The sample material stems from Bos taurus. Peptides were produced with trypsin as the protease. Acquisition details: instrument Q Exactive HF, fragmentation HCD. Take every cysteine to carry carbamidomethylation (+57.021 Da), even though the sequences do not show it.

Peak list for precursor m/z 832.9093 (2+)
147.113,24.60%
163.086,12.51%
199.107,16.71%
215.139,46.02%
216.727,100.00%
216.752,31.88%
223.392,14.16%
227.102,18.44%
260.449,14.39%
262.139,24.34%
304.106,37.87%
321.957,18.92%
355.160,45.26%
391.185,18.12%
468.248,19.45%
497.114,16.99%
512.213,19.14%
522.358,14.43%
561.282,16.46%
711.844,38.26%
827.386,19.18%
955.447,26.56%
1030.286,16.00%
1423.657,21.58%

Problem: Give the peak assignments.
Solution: y1 at 147.113, a2 at 215.139, y2 at 262.139, PEQ internal at 355.160, y3 at 391.185, y5 at 561.282, y12^2 at 711.844, y7 at 827.386, y8 at 955.447

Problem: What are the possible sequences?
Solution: ELPEQLQEHAVEDK, 99%